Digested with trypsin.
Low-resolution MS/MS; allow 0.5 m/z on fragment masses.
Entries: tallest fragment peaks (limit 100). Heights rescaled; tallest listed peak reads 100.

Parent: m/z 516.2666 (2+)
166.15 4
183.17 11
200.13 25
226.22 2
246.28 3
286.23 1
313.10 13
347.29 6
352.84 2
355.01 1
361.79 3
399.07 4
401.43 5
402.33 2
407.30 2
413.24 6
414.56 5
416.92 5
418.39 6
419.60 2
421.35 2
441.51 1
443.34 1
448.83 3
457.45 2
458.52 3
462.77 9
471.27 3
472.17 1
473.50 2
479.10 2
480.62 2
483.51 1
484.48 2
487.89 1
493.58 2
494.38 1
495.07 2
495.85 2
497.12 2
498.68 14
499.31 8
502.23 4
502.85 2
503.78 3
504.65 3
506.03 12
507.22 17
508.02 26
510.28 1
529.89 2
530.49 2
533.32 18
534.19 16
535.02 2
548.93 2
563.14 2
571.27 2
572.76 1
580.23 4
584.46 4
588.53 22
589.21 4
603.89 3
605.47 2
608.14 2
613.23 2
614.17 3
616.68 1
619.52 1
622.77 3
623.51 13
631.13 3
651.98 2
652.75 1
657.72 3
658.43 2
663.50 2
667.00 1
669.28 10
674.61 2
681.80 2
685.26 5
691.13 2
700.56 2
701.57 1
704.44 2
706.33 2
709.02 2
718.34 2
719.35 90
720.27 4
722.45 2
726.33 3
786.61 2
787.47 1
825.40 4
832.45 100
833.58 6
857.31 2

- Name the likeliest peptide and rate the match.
  AQIWDATAR
Estimated probability: 99%
Lower-ranked matches: none

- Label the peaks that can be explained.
  b2-NH3: 183.17
b2: 200.13
y2: 246.28
b3: 313.10
y3: 347.29
a4: 471.27
b4: 499.31
p-H2O++: 507.22
y5: 533.32
b6: 685.26
y6: 719.35
y6 13C: 720.27
y7: 832.45
y7 13C: 833.58